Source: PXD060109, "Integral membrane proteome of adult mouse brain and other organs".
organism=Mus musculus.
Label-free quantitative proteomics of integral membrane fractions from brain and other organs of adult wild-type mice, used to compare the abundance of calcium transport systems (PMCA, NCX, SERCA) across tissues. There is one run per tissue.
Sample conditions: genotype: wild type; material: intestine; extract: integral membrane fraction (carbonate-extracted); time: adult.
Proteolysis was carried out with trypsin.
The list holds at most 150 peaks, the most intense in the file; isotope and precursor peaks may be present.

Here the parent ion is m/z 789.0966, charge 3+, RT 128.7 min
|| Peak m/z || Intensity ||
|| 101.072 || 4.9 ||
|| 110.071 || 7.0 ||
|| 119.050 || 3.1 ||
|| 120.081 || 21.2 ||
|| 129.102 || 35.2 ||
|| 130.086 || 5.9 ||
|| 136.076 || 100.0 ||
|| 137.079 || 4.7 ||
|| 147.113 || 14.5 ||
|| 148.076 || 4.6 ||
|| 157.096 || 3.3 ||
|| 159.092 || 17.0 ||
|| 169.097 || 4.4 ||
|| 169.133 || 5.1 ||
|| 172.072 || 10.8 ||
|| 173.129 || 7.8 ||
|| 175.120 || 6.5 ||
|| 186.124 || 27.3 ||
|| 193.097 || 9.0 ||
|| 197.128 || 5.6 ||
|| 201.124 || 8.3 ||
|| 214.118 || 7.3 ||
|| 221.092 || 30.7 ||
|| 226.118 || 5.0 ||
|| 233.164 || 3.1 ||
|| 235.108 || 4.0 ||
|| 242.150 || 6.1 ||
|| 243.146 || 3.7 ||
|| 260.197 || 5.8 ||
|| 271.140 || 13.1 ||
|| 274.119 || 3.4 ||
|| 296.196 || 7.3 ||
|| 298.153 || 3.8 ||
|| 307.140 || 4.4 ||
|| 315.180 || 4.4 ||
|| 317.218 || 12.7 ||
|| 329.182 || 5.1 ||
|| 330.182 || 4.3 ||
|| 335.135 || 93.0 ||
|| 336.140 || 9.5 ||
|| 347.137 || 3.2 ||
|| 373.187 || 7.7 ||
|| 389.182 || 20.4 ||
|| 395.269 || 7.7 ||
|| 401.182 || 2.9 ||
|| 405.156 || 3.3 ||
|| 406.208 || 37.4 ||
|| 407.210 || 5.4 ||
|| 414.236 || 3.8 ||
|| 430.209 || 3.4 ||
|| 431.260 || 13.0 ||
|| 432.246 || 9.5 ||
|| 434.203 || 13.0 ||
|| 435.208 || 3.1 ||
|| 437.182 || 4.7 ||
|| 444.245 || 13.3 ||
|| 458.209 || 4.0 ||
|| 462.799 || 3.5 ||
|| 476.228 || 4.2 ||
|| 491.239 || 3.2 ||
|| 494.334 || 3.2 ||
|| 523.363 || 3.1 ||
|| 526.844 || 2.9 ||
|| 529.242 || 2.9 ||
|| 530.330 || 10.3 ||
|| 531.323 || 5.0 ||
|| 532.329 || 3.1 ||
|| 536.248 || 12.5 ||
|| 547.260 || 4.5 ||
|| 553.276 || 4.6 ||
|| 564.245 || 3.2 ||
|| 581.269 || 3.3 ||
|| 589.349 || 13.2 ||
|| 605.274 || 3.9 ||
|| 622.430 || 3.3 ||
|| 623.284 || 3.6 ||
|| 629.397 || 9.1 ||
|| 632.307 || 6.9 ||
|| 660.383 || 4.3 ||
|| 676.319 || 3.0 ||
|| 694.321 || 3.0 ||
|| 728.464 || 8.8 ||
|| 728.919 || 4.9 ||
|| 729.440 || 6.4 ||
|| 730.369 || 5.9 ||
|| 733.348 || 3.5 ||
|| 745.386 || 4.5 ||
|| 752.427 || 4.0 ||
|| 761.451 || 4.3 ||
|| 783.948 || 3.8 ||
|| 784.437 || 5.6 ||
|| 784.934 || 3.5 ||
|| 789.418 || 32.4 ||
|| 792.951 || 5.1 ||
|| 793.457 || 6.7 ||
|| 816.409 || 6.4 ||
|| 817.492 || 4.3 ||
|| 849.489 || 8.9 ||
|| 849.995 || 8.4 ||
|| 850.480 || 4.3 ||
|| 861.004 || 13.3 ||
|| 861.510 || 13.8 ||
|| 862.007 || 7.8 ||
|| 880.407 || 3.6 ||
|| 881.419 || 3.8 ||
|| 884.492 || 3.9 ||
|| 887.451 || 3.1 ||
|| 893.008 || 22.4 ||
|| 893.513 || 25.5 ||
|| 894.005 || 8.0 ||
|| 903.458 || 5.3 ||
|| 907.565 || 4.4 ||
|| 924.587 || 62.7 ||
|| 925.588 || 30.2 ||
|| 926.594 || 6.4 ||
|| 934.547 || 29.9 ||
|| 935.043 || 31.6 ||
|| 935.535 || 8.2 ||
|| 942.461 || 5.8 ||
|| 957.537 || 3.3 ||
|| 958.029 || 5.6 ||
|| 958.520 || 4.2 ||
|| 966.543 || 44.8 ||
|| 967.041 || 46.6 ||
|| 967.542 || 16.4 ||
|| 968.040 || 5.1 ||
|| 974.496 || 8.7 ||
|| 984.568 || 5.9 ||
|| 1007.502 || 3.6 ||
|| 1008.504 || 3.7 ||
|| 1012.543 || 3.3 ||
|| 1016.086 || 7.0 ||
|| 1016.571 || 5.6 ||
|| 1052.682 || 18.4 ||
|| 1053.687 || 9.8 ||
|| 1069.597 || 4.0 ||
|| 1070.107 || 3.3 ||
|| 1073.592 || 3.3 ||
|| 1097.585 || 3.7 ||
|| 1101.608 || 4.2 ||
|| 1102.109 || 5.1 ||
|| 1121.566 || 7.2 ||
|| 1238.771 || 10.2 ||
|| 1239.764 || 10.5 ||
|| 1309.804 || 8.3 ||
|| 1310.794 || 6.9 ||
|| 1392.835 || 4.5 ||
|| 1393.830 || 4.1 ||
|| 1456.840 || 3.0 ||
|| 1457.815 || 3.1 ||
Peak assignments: y1 = 147.11; y2 = 260.20; y3 = 317.22; y4 = 431.26; y5 = 530.33; y6 = 629.40; y7 = 728.46; y9 = 924.59; y9++ = 462.80; y10 = 1052.68; y10++ = 526.84; y11 = 1238.77; y12 = 1309.80; y13 = 1456.84; y13++ = 728.92; y14++ = 792.95; y15++ = 849.49; y16++ = 893.01; y17++ = 966.54; y20++ = 1101.61; b2 = 221.09; b3 = 335.14; b4 = 434.20; b5 = 581.27; y1-H2O = 129.10; y1-NH3 = 130.09; y4-NH3 = 414.24; y9-NH3 = 907.57; y13-CH4SO = 1392.84; y14-NH3++ = 784.44; y15-CH4SO++ = 817.49; y16-CH4SO++ = 861.00; y16-NH3++ = 884.49; y17-CH4SO++ = 934.55; y17-H2O++ = 957.54; y17-NH3++ = 958.03; b5-NH3 = 564.25; a2 = 193.10; a3 = 307.14; a4 = 406.21; a5 = 553.28; internal-PV-CO = 169.13; internal-GN = 172.07; internal-SL-CO = 173.13; internal-NV-CO = 186.12; internal-PV = 197.13; internal-SL = 201.12; internal-NV = 214.12; internal-FS = 235.11; internal-LQ = 242.15; internal-GNV = 271.14; internal-PVV = 296.20; internal-WK = 315.18; internal-SLQ = 329.18; internal-QM[Oxidation]A = 347.14; internal-LQM[Oxidation] = 389.18; internal-M[Oxidation]AW = 405.16; internal-PVVVV = 494.33; imm Q = 101.07; imm F = 120.08; imm Y = 136.08; imm W = 159.09; imm Y iso1 = 137.08; b3 iso1 = 336.14; a4 iso1 = 407.21; b4 iso1 = 435.21; y14-NH3++ iso1 = 784.93; y14++ iso1 = 793.46; y15++ iso1 = 850.00; y16-CH4SO++ iso1 = 861.51; y16-CH4SO++ iso2 = 862.01; y16++ iso1 = 893.51; y9 iso1 = 925.59; y9 iso2 = 926.59; y17-CH4SO++ iso1 = 935.04; y17++ iso1 = 967.04; y17++ iso2 = 967.54; y17++ iso3 = 968.04; y10 iso1 = 1053.69; y20++ iso1 = 1102.11; y11 iso1 = 1239.76; y13-CH4SO iso1 = 1393.83
Best match: YGNVFSLQM[Oxidation]AWKPVVVVNGLK
Est. probability: 0.99
Could also be: n/a
Elemental formula: C111H173N27O28S | Monoisotopic mass: 2364.2664 Da | Bonds covered: 19 of 20 | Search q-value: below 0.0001 | Protein's organism: Mus musculus | Measured neutral mass: 2364.268 Da